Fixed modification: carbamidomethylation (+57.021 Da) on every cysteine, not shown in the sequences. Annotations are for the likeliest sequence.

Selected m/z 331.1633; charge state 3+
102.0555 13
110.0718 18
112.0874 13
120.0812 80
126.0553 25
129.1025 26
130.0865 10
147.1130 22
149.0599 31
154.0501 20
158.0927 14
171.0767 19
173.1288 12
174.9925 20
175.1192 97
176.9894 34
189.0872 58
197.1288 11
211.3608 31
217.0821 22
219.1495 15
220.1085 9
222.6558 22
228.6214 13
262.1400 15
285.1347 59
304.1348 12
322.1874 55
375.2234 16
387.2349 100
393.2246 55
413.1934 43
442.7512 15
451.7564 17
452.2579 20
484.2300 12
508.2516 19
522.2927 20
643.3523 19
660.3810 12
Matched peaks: 175.1192 -> y1, 322.1874 -> y2, 393.2246 -> y3, 508.2516 -> y4, 285.1347 -> b2, 413.1934 -> b3, 484.2300 -> b4, 158.0927 -> y1-NH3, 110.0718 -> immonium H, 112.0874 -> immonium R-NH3, 120.0812 -> immonium F
Likeliest peptide: FHQADAFR (99%)
Chemical formula: C45H62N14O12; Error: +0.9 ppm; Explained intensity: 41%; Cleavages seen: 6 of 7; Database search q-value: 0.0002; Precursor neutral mass: 990.468 Da; Order not shown by the fragments: F1-H2

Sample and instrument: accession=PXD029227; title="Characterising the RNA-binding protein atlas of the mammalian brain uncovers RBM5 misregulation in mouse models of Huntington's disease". The sample material stems from Mus musculus. The sample: material: brain hemisphere dissociated cells; genotype: wild type (R6/2 littermate); treatment: UV cross-linked (254 nm); extract: oligo(dT) pull-down of RNA-bound peptides; method: Q Exactive HF, C18 nanoLC, DDA. Cleavage enzyme: trypsin. Note that fragmentation was by HCD.